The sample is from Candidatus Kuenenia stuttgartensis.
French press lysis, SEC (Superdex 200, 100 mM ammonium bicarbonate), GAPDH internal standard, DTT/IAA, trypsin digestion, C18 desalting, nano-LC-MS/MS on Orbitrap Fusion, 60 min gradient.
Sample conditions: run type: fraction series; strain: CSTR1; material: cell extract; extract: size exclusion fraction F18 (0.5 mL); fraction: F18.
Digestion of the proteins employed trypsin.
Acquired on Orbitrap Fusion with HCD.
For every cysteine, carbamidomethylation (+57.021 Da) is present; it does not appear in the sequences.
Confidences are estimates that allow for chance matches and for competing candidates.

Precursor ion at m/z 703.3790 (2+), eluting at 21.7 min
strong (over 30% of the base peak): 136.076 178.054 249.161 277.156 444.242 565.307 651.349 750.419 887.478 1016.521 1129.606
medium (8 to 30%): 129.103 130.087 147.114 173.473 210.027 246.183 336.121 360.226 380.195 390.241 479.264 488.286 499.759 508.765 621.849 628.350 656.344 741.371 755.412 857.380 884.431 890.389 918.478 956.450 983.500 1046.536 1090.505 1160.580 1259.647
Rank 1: YIIEHVYQNVK, secure
Mods: none
Chemical formula: C66H100N16O18
Monoisotopic mass: 1404.7402 Da
Precursor mass error: +2.3 ppm
Bonds covered: 10 of 10
Source protein: 3-deoxy-manno-octulosonate cytidylyltransferase (kdsB, Q1PZX7)
Precursor neutral mass: 1404.743 Da
Peak identities: 147.114 y1, 246.183 y2, 360.226 y3, 488.286 y4, 651.349 y5, 750.419 y6, 887.478 y7, 444.242 y7++, 1016.521 y8, 508.765 y8++, 1129.606 y9, 565.307 y9++, 621.849 y10++, 277.156 b2, 390.241 b3, 656.344 b5, 755.412 b6, 918.478 b7, 1046.536 b8, 1160.580 b9, 1259.647 b10, 129.103 y1-H2O, 130.087 y1-NH3, 499.759 y8-H2O++, 249.161 a2, 628.350 a5, 380.195 internal-IEH, 479.264 internal-IEHV, 136.076 Imm-Y